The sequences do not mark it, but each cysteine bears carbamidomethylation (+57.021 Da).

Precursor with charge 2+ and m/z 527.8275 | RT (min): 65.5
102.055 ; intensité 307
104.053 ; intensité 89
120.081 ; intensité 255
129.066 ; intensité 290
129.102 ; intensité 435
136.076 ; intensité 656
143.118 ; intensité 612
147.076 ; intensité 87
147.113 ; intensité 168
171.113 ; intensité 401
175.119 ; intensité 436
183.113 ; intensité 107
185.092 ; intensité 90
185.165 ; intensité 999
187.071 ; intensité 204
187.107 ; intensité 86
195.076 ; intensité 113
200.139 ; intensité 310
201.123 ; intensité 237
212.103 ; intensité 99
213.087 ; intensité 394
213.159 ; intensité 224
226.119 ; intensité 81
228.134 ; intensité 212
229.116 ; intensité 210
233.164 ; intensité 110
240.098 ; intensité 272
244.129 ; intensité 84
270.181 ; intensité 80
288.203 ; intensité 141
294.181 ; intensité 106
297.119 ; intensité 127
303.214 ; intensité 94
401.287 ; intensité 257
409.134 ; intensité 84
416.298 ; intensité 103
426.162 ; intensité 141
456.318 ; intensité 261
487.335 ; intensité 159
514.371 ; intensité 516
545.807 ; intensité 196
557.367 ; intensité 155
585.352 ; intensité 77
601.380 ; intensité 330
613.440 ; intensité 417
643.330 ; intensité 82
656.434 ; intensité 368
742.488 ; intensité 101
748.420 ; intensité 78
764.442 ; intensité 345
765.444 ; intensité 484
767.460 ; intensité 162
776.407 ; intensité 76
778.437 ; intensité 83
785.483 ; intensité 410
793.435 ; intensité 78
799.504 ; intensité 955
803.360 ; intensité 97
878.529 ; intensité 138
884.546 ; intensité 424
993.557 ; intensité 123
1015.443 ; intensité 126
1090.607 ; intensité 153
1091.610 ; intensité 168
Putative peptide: AVVEVTPVLK - 99%
Modifications: none
Calculated mass: 1053.6434 Da
Mass error: -2.8 ppm
Explained intensity: 25%
Backbone bonds with an ion: 6 of 9
Peak assignments: y1+ = 147.113; y4+ = 456.318; y5+ = 557.367; y6+ = 656.434; y7+ = 785.483; y8+ = 884.546; b2+ = 171.113; b3+ = 270.181; y1-H2O+ = 129.102; y7-H2O+ = 767.460; a2+ = 143.118; immonium E = 102.055
Probable co-eluting peptide: VINLDKDSEPDIYNAIKR/4 at m/z 526.53, with y1+ = 175.119; b2+ = 213.159; y2+ = 303.214; y3+ = 416.298; y4+ = 487.335; y5+ = 601.380; y6+ = 764.442

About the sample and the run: Enzyme used for proteolysis: trypsin. How were the spectra acquired? On Orbitrap Exploris 480, using HCD.